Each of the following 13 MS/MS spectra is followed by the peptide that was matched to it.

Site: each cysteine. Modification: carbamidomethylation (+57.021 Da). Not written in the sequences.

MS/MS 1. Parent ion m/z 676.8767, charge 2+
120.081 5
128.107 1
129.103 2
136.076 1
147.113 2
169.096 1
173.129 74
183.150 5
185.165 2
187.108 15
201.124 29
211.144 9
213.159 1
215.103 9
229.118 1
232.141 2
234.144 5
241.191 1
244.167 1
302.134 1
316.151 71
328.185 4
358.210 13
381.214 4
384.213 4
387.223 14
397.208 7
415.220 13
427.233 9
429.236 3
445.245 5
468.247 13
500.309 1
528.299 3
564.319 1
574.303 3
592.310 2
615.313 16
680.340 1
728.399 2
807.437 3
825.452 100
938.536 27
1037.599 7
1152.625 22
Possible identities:
1) SLDVLPLFSFSK - 0.99
Elemental formula: C65H101N13O18 | Matched intensity: 94%
Explained peaks: 120.081 = immonium F, 129.103 = y1-H2O, 147.113 = y1, 173.129 = a2, 183.150 = LP-CO internal, 185.165 = VL-CO internal, 187.108 = DV-CO internal, 201.124 = b2, 211.144 = LP internal, 213.159 = VL internal, 215.103 = DV internal, 229.118 = LD internal, 234.144 = y2, 316.151 = b3, 328.185 = LDV internal, 358.210 = PLF internal, 381.214 = y3, 387.223 = a4, 397.208 = b4-H2O, 415.220 = b4, 445.245 = PLFS internal, 468.247 = y4, 500.309 = a5, 528.299 = b5, 592.310 = PLFSF internal, 615.313 = y5, 728.399 = y6, 807.437 = y7-H2O, 825.452 = y7, 938.536 = y8, 1037.599 = y9, 1152.625 = y10

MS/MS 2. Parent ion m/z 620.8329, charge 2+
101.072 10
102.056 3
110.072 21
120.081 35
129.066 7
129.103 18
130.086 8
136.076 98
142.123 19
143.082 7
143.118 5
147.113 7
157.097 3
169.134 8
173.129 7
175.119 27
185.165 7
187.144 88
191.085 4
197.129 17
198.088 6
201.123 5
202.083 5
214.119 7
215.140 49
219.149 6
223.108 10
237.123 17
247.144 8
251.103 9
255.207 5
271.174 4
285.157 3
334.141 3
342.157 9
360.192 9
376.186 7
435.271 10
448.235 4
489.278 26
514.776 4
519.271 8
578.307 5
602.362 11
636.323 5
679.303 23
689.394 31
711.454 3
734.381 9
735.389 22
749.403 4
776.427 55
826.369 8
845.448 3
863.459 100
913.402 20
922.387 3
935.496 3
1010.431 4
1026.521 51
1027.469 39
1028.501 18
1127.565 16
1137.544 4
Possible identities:
1) LTYSSSLSNLR - 0.99
Elemental formula: C53H89N15O19 | Matched intensity: 59%
Explained peaks: 136.076 = immonium Y, 173.129 = SL-CO internal, 175.119 = y1, 187.144 = a2, 197.129 = b2-H2O, 201.123 = SL internal, 202.083 = SN internal, 215.140 = b2, 223.108 = YS-CO internal, 251.103 = YS internal, 271.174 = y2-NH3, 360.192 = b3-H2O, 489.278 = y4, 602.362 = y5, 689.394 = y6, 776.427 = y7, 845.448 = y8-H2O, 863.459 = y8, 1026.521 = y9, 1127.565 = y10

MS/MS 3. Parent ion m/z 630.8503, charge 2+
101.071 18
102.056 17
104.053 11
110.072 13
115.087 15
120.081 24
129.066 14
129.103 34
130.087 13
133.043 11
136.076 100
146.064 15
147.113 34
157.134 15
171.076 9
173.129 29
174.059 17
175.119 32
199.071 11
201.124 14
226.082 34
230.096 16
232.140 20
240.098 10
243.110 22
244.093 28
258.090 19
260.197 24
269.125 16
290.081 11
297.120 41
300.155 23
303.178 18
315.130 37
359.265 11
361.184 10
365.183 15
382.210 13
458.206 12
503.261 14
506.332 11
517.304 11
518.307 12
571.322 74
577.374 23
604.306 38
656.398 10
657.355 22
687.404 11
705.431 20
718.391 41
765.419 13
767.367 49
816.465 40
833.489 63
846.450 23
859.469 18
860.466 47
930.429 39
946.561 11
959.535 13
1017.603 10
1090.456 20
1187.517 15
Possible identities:
1) ENAIQQAFVLK - 0.99
Elemental formula: C57H93N15O17 | Matched intensity: 33%
Explained peaks: 101.071 = immonium Q, 102.056 = a1, 120.081 = immonium F, 129.103 = y1-H2O, 130.087 = y1-NH3, 147.113 = y1, 226.082 = b2-H2O, 244.093 = b2, 260.197 = y2, 297.120 = b3-H2O, 315.130 = b3, 359.265 = y3, 506.332 = y4, 577.374 = y5, 705.431 = y6, 816.465 = y7-NH3, 833.489 = y7, 946.561 = y8, 1017.603 = y9

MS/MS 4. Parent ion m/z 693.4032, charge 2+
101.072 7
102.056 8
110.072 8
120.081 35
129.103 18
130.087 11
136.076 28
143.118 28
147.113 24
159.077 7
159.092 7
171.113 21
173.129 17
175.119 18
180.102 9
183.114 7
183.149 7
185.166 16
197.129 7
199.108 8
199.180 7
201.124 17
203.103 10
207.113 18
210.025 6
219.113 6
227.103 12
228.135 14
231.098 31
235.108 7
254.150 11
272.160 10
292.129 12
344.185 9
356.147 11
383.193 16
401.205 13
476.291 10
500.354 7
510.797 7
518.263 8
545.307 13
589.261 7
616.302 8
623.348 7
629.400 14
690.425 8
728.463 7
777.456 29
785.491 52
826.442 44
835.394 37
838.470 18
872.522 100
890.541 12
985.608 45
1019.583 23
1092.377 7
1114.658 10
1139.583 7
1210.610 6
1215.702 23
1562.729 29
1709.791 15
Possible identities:
1) AVTELSGVEVLLR - 0.99
Elemental formula: C61H108N16O20 | Matched intensity: 37%
Explained peaks: 102.056 = immonium E, 143.118 = a2, 171.113 = b2, 175.119 = y1, 254.150 = b3-H2O, 272.160 = b3, 344.185 = TEL internal, 383.193 = b4-H2O, 401.205 = b4, 500.354 = y4, 629.400 = y5, 728.463 = y6, 785.491 = y7, 872.522 = y8, 985.608 = y9, 1114.658 = y10, 1215.702 = y11

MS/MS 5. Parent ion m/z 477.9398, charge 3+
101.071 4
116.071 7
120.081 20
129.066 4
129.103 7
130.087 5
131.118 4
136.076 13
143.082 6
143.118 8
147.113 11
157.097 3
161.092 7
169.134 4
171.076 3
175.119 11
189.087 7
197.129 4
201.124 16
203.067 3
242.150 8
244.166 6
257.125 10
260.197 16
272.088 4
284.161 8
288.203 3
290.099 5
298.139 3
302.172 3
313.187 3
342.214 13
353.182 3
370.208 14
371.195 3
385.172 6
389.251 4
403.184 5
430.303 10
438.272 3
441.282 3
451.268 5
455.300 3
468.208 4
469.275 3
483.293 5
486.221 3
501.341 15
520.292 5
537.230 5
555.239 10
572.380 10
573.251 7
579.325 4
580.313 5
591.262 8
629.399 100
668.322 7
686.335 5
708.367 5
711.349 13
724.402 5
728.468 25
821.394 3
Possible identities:
1) STLSDSLVGAAGIIK - 0.99
Elemental formula: C62H110N16O22 | Matched intensity: 60%
Explained peaks: 101.071 = GA-CO internal, 129.066 = GA internal, 129.103 = y1-H2O, 130.087 = y1-NH3, 143.082 = AA internal, 147.113 = y1, 157.097 = VG internal, 161.092 = a2, 171.076 = b2-H2O, 189.087 = b2, 201.124 = LS internal, 203.067 = SD internal, 242.150 = AGI internal, 257.125 = GAAG internal, 260.197 = y2, 272.088 = SDS-H2O internal, 284.161 = b3-H2O, 290.099 = SDS internal, 302.172 = b3, 313.187 = AAGI internal, 371.195 = b4-H2O, 403.184 = LSDS internal, 430.303 = y4, 486.221 = b5-H2O, 501.341 = y5, 572.380 = y6, 573.251 = b6-H2O, 591.262 = b6, 629.399 = y7, 686.335 = b7-H2O, 728.468 = y8

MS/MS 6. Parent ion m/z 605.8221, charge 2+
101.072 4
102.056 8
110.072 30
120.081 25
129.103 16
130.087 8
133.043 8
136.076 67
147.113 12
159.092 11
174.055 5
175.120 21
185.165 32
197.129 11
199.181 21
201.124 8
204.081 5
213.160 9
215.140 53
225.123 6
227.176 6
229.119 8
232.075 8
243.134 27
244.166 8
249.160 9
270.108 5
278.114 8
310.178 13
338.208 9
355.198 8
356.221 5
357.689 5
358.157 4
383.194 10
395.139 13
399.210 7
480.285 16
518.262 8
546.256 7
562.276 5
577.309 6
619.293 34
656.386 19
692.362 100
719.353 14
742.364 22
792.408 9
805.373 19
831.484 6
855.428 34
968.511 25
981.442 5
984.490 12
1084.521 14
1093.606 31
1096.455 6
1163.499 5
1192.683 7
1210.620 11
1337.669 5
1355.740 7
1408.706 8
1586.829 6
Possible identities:
1) EILYPDGIYK - 0.99
Elemental formula: C58H87N11O17 | Matched intensity: 47%
Explained peaks: 102.056 = a1, 129.103 = y1-H2O, 130.087 = y1-NH3, 136.076 = immonium Y, 147.113 = y1, 199.181 = IL-CO internal, 215.140 = a2, 225.123 = b2-H2O, 227.176 = IL internal, 243.134 = b2, 270.108 = PDG internal, 310.178 = y2, 338.208 = b3-H2O, 356.221 = b3, 383.194 = PDGI internal, 480.285 = y4, 546.256 = PDGIY internal, 692.362 = y6, 855.428 = y7, 968.511 = y8

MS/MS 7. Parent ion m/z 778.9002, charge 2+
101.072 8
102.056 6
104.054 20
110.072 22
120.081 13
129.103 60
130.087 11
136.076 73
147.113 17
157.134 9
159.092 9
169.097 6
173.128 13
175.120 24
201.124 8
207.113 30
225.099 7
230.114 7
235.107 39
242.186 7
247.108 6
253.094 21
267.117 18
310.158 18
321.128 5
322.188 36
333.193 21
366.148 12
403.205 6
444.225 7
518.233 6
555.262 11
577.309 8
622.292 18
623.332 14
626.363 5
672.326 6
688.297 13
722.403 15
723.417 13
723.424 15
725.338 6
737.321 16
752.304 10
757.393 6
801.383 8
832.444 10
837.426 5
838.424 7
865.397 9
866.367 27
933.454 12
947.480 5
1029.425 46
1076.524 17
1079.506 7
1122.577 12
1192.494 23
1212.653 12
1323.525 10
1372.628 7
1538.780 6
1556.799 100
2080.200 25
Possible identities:
1) (pyro)-QQLKEDLEKEWK - 0.90
Elemental formula: C70H109N17O23 | Matched intensity: 27%
Explained peaks: 101.072 = immonium Q, 102.056 = immonium E, 129.103 = y1-H2O, 130.087 = y1-NH3, 147.113 = y1, 159.092 = immonium W, 333.193 = y2, 444.225 = y3-H2O, 725.338 = b6, 832.444 = y6, 838.424 = b7, 947.480 = y7, 1076.524 = y8, 1556.799 = precursor

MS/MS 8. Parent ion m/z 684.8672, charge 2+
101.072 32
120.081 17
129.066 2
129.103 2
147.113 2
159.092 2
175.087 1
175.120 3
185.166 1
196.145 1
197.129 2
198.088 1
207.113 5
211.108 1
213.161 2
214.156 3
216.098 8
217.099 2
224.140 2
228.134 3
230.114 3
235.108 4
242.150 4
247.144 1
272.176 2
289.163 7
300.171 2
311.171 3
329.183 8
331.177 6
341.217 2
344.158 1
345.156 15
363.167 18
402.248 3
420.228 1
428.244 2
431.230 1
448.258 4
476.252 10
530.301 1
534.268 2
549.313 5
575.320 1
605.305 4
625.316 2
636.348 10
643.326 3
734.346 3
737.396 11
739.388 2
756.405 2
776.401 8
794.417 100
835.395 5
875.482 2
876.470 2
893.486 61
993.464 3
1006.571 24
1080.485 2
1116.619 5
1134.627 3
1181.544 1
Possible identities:
1) FSQLVGTSFLGGR - 0.99
Elemental formula: C62H97N17O18 | Matched intensity: 85%
Explained peaks: 101.072 = immonium Q, 120.081 = immonium F, 175.120 = y1, 185.166 = LV-CO internal, 198.088 = SQ-H2O internal, 207.113 = a2, 213.161 = LV internal, 214.156 = QL-CO internal, 216.098 = SQ internal, 217.099 = b2-H2O, 228.134 = LGG internal, 235.108 = b2, 242.150 = QL internal, 289.163 = y3, 311.171 = SQL-H2O internal, 329.183 = SQL internal, 341.217 = QLV internal, 345.156 = b3-H2O, 363.167 = b3, 402.248 = y4, 448.258 = a4, 476.252 = b4, 549.313 = y5, 575.320 = b5, 636.348 = y6, 737.396 = y7, 776.401 = y8-H2O, 794.417 = y8, 875.482 = y9-H2O, 893.486 = y9, 1006.571 = y10, 1116.619 = y11-H2O, 1134.627 = y11

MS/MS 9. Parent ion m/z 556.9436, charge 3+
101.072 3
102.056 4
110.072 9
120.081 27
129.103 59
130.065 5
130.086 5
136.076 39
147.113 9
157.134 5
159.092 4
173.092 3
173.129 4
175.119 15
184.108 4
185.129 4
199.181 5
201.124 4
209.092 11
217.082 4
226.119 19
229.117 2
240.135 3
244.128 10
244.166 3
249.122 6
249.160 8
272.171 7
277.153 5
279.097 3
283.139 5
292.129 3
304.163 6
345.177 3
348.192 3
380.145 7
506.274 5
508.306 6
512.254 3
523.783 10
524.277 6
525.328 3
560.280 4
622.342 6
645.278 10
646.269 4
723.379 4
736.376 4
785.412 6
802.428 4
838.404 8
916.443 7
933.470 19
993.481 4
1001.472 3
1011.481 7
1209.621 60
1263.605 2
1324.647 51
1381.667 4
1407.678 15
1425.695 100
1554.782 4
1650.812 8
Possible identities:
1) DKTDYIMYNPRPR - 0.99
Elemental formula: C73H113N21O22S | Matched intensity: 59%
Explained peaks: 136.076 = immonium Y, 173.092 = b3^2, 175.119 = y1, 217.082 = TD internal, 226.119 = b2-H2O, 244.128 = b2, 249.160 = YI-CO internal, 272.171 = y2, 277.153 = YI internal, 279.097 = DY internal, 345.177 = b3, 380.145 = TDY internal, 523.783 = y8^2, 525.328 = y4, 622.342 = y5-NH3, 785.412 = y6-NH3, 802.428 = y6, 916.443 = y7-NH3, 933.470 = y7, 1209.621 = y9, 1324.647 = y10, 1407.678 = y11-H2O, 1425.695 = y11

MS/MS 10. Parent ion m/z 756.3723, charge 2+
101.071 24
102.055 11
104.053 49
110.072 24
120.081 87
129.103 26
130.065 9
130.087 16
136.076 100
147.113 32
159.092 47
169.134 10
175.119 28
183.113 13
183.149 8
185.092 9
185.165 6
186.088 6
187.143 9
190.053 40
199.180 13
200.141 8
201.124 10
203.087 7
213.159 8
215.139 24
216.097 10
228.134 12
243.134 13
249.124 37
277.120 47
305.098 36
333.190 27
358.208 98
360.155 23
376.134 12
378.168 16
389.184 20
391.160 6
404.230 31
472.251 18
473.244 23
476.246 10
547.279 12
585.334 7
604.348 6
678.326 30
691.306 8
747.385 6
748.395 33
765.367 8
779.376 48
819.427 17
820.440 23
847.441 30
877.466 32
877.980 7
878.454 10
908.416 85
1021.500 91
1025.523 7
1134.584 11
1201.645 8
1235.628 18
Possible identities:
1) FETLLETMAETAR - 0.99
Elemental formula: C65H106N16O23S | Matched intensity: 40%
Explained peaks: 102.055 = immonium E, 104.053 = immonium M, 120.081 = immonium F, 175.119 = y1, 249.124 = a2, 277.120 = b2, 360.155 = b3-H2O, 378.168 = b3, 473.244 = b4-H2O, 476.246 = y4, 547.279 = y5, 678.326 = y6, 779.376 = y7, 908.416 = y8, 1021.500 = y9, 1134.584 = y10, 1235.628 = y11

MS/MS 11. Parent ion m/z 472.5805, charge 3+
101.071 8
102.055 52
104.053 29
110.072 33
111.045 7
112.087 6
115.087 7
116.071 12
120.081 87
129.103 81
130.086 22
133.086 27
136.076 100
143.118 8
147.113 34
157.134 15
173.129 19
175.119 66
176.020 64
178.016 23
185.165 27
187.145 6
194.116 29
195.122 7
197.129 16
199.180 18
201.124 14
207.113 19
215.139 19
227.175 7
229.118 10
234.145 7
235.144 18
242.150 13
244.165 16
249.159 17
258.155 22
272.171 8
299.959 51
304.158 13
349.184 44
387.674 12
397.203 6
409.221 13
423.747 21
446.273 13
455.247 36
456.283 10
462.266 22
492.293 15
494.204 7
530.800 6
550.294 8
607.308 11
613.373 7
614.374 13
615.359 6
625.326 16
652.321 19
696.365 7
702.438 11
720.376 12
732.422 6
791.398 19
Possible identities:
1) YRESLAAYLSSR - 0.90
Elemental formula: C62H98N18O20 | Matched intensity: 26%
Explained peaks: 102.055 = immonium E, 112.087 = immonium R-NH3, 136.076 = immonium Y, 175.119 = y1, 304.158 = y5-H2O^2, 349.184 = y3, 462.266 = y4, 625.326 = y5, 696.365 = y6, 720.376 = b6, 791.398 = b7

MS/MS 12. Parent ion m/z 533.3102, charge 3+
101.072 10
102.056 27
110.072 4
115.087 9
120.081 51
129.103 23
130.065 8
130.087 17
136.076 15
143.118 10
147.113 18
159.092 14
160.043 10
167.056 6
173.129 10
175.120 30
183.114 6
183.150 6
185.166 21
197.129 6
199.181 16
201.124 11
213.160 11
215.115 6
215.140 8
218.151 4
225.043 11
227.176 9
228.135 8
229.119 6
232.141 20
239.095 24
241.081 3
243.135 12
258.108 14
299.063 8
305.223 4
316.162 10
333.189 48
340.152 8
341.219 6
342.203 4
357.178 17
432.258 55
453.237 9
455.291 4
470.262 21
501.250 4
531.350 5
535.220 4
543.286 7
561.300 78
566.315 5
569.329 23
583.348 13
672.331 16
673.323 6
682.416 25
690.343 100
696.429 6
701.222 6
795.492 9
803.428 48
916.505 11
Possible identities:
1) LVQEVLLLEEVTGR - 0.99
Elemental formula: C71H124N18O23 | Matched intensity: 71%
Explained peaks: 101.072 = immonium Q, 102.056 = immonium E, 173.129 = VT-CO internal, 175.120 = y1, 183.114 = VT-H2O internal, 185.166 = a2, 199.181 = LL-CO internal, 201.124 = VT internal, 213.160 = b2, 215.115 = y2-NH3, 215.140 = LE-CO internal, 227.176 = LL internal, 228.135 = VQ internal, 229.119 = EV internal, 232.141 = y2, 243.135 = LE internal, 258.108 = QE internal, 316.162 = y3-NH3, 333.189 = y3, 341.219 = b3, 342.203 = EVL internal, 357.178 = VQE internal, 432.258 = y4, 453.237 = b4-NH3, 455.291 = EVLL internal, 470.262 = b4, 543.286 = y5-H2O, 561.300 = y5, 569.329 = b5, 672.331 = y6-H2O, 673.323 = y6-NH3, 682.416 = b6, 690.343 = y6, 795.492 = b7, 803.428 = y7, 916.505 = y8

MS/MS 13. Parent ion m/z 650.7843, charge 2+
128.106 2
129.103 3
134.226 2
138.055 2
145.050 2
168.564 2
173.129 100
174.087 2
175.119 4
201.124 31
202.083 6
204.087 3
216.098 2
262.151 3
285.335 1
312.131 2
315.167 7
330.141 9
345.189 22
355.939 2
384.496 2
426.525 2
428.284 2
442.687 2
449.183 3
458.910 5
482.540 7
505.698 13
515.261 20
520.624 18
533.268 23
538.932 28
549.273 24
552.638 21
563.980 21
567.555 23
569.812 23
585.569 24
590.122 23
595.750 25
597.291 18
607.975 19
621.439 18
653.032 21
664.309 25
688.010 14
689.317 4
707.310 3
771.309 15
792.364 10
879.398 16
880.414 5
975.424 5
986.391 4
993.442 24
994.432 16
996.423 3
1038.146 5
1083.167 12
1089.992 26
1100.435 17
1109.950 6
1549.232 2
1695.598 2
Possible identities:
1) SINNQM(ox)SM(ox)TSR - 0.90
Elemental formula: C48H85N17O21S2 | Matched intensity: 27%
Explained peaks: 173.129 = a2, 175.119 = y1, 201.124 = b2, 262.151 = y2, 315.167 = b3, 345.189 = y3-H2O, 533.268 = y5-CH4SO, 975.424 = b9-CH4SO, 986.391 = y8, 1100.435 = y9

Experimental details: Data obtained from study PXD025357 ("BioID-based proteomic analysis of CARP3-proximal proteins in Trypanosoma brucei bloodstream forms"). Taxonomy: Trypanosoma brucei. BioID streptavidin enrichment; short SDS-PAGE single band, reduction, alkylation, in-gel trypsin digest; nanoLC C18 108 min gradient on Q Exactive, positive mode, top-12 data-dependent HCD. Enzyme: trypsin. Spectra from Q Exactive. Fragment peaks have been charge-reduced to 1+ wherever their charge could be determined.